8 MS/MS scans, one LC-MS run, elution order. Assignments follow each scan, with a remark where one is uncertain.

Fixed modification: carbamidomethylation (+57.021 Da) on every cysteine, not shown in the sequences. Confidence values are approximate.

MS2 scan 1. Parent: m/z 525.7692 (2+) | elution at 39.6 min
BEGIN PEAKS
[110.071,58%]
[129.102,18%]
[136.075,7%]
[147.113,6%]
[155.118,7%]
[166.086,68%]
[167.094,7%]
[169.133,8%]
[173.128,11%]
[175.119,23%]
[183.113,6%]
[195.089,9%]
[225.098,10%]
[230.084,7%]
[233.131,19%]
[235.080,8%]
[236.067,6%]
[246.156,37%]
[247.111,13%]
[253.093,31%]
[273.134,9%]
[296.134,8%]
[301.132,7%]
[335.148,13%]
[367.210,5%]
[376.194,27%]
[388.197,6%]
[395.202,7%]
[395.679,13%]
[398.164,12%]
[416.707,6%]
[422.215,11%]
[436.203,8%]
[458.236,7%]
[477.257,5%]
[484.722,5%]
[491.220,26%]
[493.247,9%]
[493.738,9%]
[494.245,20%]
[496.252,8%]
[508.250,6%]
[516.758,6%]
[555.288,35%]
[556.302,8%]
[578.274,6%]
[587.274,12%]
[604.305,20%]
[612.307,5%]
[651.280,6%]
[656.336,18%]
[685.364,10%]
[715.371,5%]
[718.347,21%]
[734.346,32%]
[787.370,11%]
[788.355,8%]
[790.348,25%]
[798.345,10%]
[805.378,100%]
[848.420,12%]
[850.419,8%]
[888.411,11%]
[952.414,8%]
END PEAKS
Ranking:
1. SIGHTPPDAR (99%)
Modifications: none; Chemical formula: C44H71N15O15; Bond coverage: 6 of 9; Species: Mus musculus
Fragment assignments: b8 805.38, imm H 110.07, y2 246.16, y5 555.29, y1 175.12, y6 656.34, b8-18 787.37, a2 173.13, b5 496.25, internal GHT 296.13, y8 850.42, y4 458.24, b4 395.20, b2-18 183.11, y8-18(2+) 416.71, y7-18(2+) 388.20, a4 367.21

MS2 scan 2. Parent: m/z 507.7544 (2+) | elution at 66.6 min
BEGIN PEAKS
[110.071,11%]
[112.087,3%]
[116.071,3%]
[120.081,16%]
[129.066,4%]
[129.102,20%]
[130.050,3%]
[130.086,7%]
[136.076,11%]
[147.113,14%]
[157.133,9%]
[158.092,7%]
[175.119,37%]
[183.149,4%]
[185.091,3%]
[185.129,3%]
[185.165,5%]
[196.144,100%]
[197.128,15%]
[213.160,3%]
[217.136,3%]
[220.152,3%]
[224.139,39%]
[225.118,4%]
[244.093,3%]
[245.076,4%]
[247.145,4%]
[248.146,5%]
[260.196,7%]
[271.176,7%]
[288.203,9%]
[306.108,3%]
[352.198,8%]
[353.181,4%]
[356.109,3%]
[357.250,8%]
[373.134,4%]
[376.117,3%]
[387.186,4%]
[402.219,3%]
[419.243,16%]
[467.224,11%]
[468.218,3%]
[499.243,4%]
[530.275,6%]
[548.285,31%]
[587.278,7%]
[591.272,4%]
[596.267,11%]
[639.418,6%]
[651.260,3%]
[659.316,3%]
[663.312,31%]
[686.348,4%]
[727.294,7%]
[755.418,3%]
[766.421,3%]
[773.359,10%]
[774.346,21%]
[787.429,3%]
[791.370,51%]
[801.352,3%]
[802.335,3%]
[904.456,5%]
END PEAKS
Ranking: no peptide assigned

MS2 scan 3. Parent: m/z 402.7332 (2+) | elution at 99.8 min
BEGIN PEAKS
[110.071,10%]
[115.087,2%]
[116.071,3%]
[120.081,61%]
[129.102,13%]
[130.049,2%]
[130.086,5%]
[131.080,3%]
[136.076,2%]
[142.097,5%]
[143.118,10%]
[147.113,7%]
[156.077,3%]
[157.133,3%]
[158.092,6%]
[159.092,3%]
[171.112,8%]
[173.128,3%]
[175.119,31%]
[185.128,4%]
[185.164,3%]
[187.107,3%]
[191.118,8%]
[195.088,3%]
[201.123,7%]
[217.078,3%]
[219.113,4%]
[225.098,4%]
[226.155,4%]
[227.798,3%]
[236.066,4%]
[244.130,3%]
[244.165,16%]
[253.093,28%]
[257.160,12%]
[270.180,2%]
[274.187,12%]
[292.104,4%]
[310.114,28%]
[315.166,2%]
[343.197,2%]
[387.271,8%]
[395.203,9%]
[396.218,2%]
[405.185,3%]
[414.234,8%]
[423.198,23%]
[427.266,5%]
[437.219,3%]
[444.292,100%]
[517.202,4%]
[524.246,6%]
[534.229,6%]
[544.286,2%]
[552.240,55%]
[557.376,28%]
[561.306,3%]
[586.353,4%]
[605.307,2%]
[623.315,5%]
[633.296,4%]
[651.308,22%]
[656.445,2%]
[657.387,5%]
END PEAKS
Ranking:
1. FADKVPK (35%)
Fragment assignments: imm F 120.08, y2 244.17, y1-18 129.10, a2 191.12, y1 147.11, y6 657.39, y1-17 130.09, y2-18 226.16, b2 219.11, y5 586.35, b5 561.31, b5-17 544.29

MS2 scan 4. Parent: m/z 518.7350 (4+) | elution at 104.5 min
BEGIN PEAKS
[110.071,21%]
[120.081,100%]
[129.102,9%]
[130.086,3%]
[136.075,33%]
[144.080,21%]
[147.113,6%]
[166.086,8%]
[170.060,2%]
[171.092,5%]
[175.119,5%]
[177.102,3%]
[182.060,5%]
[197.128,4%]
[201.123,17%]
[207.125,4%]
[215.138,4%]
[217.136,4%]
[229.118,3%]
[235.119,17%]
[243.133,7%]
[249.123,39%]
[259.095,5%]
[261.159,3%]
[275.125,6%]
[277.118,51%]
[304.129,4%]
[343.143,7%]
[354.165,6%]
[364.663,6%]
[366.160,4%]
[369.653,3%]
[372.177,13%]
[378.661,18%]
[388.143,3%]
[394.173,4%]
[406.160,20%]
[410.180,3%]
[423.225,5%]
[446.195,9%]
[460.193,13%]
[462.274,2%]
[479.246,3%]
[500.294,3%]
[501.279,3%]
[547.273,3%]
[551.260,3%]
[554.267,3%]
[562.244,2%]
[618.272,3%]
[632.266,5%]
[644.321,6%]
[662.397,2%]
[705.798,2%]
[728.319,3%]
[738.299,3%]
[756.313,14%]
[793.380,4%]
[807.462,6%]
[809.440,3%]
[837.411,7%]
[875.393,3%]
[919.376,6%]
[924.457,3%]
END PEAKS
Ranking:
1. HHHTDGAYFGTGFPHMLF (90%)
Modifications: none; Chemical formula: C97H126N26O24S; Bond coverage: 8 of 17
Fragment assignments: imm F 120.08, imm Y 136.08, imm H 110.07, b7(2+) 378.66, internal PH 235.12, b7 756.31, b8(2+) 460.19, y1 166.09, b6(2+) 343.14, y5 644.32, b8 919.38, b2 275.13, b12-18(2+) 632.27, internal PHM 366.16, internal PH-28 207.13, b3-18 394.17, a7 728.32, b7-18 738.30, b7-18(2+) 369.65, internal PHML 479.25, y4 547.27, y2-18 261.16, b13-18(2+) 705.80, b10(2+) 562.24

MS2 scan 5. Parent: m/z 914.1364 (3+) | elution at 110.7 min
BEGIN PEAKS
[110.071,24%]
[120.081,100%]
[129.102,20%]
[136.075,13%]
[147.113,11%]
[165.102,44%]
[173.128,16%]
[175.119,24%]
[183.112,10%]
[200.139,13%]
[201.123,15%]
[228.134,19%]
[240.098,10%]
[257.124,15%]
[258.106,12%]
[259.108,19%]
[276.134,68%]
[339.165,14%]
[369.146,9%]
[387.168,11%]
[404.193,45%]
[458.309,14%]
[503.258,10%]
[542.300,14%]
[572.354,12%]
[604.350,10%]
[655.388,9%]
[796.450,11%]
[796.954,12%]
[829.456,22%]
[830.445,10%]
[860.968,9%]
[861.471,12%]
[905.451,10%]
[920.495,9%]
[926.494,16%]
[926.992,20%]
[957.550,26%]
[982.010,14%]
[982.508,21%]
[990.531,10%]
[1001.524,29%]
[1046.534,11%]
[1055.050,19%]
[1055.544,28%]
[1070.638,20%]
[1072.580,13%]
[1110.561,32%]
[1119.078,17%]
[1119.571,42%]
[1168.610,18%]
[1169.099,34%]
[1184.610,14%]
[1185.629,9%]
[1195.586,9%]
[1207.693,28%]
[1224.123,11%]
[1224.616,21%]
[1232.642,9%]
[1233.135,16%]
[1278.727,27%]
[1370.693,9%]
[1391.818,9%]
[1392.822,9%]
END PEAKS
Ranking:
1. FQQVQEQMEAEIAHLKQENGILR via the M+1 peak (98%)
Modifications: none; Chemical formula: C118H191N35O38S; Bond coverage: 17 of 22; Species: Mus musculus
Fragment assignments: imm F 120.08, b2 276.13, b3 404.19, y19(2+) M+1 1119.57, y19-17(2+) 1110.56, y10 1207.69, y18(2+) M+1 1055.54, y11 1278.73, y8 957.55, imm H 110.07, y1 175.12, y7 829.46, y21-17(2+) M+1 1224.62, y17-17(2+) M+1 982.51, y16(2+) M+1 926.99, y9 1070.64, b2-17 259.11, y18(2+) 1055.05, internal QV 228.13, y20(2+) 1168.61, y19(2+) 1119.08, y21(2+) M+1 1233.14, y16(2+) 926.49, internal QQ 257.12, y4 458.31, y17-17(2+) 982.01, internal QV-28 200.14, y5 572.35, y15(2+) M+1 861.47, y14(2+) M+1 796.95, y21-17(2+) 1224.12, y18-17(2+) 1046.53, y14(2+) 796.45, b3-17 387.17, y10(2+) 604.35, b4 503.26, y17(2+) 990.53, y15(2+) 860.97, y12 M+1 1392.82, y21(2+) 1232.64, y12 1391.82

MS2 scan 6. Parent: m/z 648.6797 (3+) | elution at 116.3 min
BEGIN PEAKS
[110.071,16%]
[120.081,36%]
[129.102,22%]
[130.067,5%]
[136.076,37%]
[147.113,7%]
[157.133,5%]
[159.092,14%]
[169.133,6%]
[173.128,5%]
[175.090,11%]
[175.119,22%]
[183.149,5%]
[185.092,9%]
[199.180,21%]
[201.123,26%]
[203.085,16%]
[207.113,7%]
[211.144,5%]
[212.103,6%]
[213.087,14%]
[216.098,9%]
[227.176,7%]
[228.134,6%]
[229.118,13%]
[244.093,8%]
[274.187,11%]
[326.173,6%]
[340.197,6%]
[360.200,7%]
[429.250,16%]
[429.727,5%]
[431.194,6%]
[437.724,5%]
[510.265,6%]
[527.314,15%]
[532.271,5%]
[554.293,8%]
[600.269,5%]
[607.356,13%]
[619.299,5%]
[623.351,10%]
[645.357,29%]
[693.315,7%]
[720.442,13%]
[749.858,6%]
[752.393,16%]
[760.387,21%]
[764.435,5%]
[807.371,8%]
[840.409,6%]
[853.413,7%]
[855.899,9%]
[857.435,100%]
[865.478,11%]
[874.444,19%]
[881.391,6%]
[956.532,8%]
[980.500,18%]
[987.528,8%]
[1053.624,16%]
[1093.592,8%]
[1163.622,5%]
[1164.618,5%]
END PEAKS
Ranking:
1. AGKNEFLNLVPDIEEVR via the M+1 peak (99%)
Modifications: none; Chemical formula: C86H139N23O28; Bond coverage: 7 of 16; Species: Mus musculus
Fragment assignments: y7 857.44, b3-18(2+) 120.08, y5 645.36, y1 175.12, b8 874.44, y2 274.19, b9 987.53, internal PDI 326.17, y7-17 840.41, y4 532.27, b8(2+) 437.72

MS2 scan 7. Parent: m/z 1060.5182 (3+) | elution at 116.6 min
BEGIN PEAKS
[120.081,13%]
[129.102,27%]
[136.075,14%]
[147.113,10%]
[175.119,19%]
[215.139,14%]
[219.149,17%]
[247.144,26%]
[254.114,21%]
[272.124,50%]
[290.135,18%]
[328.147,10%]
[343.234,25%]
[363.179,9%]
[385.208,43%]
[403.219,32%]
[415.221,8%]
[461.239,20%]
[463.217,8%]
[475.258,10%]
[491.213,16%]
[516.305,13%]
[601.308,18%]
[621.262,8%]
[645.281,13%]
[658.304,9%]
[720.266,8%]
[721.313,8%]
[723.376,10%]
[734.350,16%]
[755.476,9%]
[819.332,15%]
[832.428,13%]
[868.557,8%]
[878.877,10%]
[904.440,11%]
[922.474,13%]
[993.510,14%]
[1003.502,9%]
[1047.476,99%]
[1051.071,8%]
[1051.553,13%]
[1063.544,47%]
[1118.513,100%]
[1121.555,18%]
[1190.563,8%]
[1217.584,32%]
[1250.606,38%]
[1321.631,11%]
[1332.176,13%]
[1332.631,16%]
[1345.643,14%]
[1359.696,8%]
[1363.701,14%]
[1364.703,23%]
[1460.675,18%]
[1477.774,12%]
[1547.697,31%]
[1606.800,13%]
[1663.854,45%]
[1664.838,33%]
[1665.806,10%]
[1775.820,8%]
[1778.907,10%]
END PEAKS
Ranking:
1. STTLIYPTEYCSVPGGFNKPPSEYFPVK via the M+1 peak (90%)
Modifications: only the fixed ones; Chemical formula: C148H216N32O44S; Bond coverage: 8 of 27; Species: Mus musculus
Fragment assignments: b3-18 272.12, y9 1063.54, y15 1663.85, b4-18 385.21, y22(2+) 1250.61, b4 403.22, y1-18 129.10, y3 343.23, internal PGGFNK 601.31, b3 290.14, internal YPTE 491.21, imm Y 136.08, y15(2+) 832.43, b5 516.31, imm F 120.08, internal IYPT 475.26, y1 147.11, b22-17(2+) 1190.56

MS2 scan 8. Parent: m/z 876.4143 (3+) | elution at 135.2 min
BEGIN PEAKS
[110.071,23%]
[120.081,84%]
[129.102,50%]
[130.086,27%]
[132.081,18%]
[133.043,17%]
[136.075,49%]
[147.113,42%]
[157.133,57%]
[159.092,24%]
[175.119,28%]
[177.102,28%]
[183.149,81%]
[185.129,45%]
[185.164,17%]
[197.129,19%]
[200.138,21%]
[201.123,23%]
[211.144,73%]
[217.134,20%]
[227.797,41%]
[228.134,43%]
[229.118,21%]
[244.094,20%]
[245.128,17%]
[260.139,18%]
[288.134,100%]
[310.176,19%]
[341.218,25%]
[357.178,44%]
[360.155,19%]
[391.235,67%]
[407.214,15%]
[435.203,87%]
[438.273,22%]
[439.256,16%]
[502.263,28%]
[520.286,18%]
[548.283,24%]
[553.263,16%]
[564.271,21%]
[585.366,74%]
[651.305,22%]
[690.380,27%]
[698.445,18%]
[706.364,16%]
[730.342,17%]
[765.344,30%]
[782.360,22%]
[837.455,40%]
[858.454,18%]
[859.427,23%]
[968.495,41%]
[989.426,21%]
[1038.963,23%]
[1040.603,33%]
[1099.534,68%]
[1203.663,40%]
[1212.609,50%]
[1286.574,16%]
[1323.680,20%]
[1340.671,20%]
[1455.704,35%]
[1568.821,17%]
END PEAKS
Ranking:
1. YGLYSSPFDPVLFDLEMSGSSWK via the M+2 peak (45%)
2. LSPRDTYSDRSGSSSPDSEITELK (10%)
Fragment assignments, assuming the first: imm F 120.08, y1-18 129.10, imm Y 136.08, y1 147.11, y1-17 130.09, imm W 159.09, y7 782.36, y6 651.31, y5 564.27, y4-18(2+) 245.13, y11 1286.57

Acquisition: The sample was obtained from Mus musculus. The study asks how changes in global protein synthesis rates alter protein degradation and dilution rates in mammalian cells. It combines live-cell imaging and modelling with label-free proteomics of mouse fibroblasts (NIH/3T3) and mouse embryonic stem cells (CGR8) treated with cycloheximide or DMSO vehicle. Protease used: trypsin. Fragmentation: HCD; instrument: Orbitrap Exploris 480.